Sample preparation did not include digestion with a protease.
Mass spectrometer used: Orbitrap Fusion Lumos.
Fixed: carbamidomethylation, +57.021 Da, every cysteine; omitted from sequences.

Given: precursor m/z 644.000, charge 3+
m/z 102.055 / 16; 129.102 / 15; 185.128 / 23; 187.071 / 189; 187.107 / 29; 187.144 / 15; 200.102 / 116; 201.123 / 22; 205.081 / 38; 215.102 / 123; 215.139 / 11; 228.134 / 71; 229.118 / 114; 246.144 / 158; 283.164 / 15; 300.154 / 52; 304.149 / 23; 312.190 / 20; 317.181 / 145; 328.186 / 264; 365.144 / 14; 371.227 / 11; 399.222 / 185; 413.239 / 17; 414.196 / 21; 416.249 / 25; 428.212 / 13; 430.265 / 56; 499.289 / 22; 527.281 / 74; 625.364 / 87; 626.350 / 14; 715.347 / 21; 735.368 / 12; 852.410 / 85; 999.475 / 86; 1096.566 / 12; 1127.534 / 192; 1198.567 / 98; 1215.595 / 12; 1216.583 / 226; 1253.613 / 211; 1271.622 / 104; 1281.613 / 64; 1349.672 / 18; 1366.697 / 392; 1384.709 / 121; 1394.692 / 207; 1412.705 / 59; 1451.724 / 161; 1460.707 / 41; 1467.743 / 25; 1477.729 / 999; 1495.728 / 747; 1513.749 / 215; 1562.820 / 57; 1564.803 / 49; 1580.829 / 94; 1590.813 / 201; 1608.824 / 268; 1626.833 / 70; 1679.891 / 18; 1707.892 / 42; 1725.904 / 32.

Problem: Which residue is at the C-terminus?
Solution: Glycine, G.

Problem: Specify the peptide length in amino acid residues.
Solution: It has 17 residues.

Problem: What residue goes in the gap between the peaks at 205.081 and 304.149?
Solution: The spacing comes out at 99.068. That corresponds to valine (V), residue mass 99.068.

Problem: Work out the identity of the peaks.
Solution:
immonium E: 102.055
y2-H2O: 187.071
y2: 205.081
y3: 304.149
y4-H2O: 399.222
b6: 715.347
b7: 852.410
b8: 999.475
b9: 1127.534
b10: 1198.567
b11-H2O: 1281.613
a12: 1384.709
b12-H2O: 1394.692
b12: 1412.705
b13-H2O: 1495.728
b13: 1513.749
b14-H2O: 1608.824
b14: 1626.833
b15-H2O: 1707.892
b15: 1725.904

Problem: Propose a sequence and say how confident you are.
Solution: [Gln->pyro-Glu]-QINRYGHFQATITIVEG (0.99)

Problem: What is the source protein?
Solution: Transmembrane glycoprotein NMB (GPNMB, Q14956, Homo sapiens), residues 370 to 386.

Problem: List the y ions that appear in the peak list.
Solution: y2 and y3.

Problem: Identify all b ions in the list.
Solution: b6, b7, b8, b9, b10, b12, b13, b14 and b15.